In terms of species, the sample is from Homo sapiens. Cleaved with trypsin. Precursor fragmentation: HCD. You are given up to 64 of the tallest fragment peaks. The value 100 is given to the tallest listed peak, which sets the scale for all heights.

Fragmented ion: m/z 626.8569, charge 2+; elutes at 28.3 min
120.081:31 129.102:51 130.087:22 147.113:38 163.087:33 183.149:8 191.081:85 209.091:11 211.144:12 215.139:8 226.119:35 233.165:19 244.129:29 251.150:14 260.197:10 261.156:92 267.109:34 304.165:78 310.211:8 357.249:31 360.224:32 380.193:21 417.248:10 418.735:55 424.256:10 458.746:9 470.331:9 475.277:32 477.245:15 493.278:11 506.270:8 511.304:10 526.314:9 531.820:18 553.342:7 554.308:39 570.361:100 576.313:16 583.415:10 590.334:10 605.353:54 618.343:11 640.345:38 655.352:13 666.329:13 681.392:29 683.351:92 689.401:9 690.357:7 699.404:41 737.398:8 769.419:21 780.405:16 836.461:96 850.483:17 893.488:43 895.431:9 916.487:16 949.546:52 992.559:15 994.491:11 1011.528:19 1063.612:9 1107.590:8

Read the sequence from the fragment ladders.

The 2+ precursor ion, m/z 626.8569, has neutral mass 1251.699 Da.

The y ladder begins at 19.018 (water plus a proton) and is read from the C-terminus:
y1 147.113: +128.095 = K
y2 261.156: +114.043 = N
y3 360.224: +99.068 = V
y5 570.361: +210.137 = a gap consistent with L/I + P
y6 699.404: +129.043 = E
y7 836.461: +137.057 = H
y8 949.546: +113.085 = L/I
From the final y ion to the whole peptide (MH+): 303.16 = a gap consistent with F + R

b ions read from the N-terminal end; the starting point is a proton (1.007):
b1 191.081: +190.074 = F with the terminal +43.01
b2 304.165: +113.084 = L/I
b3 417.248: +113.083 = L/I
b4 554.308: +137.060 = H
b5 683.351: +129.043 = E
b6 780.405: +97.054 = P
b7 893.488: +113.083 = L/I
b8 992.559: +99.071 = V
From the final b ion to the whole peptide (MH+ minus water): 242.14 = a gap consistent with E + L/I, or K + N

[Carbamyl]-FLLHEPIVNK is the matched peptide, and its calculated mass is 1251.698 Da. Caveat: nothing in these steps tells L from I.

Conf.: confident
Peak labels:
570.361: y5
836.461: y7
683.351: b5
261.156: y2
191.081: b1
304.165: b2
418.735: y7^2
949.546: y8
129.102: y1-H2O
893.488: b7
699.404: y6
554.308: b4
147.113: y1
267.109: internal HE
163.087: a1
475.277: y8^2
360.224: y3
120.081: imm. F
244.129: y2-NH3
681.392: y6-H2O
130.087: y1-NH3
380.193: internal LHE
531.820: y9^2
780.405: b6
477.245: internal LHEP
992.559: b8
251.150: internal LH
655.352: a5
211.144: internal PI
618.343: prec-NH3^2
493.278: internal LLHE
417.248: b3
424.256: internal PIVN
526.314: a4
310.211: internal PIV
183.149: internal PI-CO